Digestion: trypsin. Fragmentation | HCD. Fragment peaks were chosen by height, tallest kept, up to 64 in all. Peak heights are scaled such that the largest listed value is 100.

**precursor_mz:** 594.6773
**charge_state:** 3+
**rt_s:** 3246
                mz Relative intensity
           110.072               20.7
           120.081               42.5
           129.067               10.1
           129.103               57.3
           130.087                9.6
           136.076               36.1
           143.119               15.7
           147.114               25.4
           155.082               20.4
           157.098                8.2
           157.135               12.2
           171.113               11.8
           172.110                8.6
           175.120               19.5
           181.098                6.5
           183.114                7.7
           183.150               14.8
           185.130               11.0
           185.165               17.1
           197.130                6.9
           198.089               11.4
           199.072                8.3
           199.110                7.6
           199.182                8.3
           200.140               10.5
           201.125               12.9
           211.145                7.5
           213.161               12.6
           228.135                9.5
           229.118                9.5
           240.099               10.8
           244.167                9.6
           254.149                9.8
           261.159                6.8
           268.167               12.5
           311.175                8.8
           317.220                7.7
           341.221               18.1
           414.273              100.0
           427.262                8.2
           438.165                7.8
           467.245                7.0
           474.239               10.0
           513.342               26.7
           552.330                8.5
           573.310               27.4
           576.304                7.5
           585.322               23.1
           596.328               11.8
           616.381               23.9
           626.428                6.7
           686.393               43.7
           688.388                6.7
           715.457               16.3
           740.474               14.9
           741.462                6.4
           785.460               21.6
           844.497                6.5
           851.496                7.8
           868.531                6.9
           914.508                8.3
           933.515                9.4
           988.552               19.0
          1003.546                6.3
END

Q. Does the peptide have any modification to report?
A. Nope.

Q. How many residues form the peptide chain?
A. Number of residues: 16.

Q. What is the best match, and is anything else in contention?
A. KMVDVLVEQNIVPGIK 99%

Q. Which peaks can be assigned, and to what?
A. y1-H2O = 129.10, y1-NH3 = 130.09, y1 = 147.11, int(VPG) = 254.15, int(PGI) = 268.17, y3 = 317.22, y4 = 414.27, b4 = 474.24, y5 = 513.34, b5 = 573.31, y6 = 626.43, b6 = 686.39, y7 = 740.47, b7 = 785.46, y8-NH3 = 851.50, y8 = 868.53, b8 = 914.51

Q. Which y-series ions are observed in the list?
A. y1, y3, y4, y5, y6, y7 and y8.

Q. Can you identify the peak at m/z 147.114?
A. mz=147.114; ion=y1; description=the last residue (K), charge 1+

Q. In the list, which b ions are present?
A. b4, b5, b6, b7 and b8.

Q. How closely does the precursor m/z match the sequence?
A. That is an error of -1.1 ppm, since the calculated m/z is 594.6780.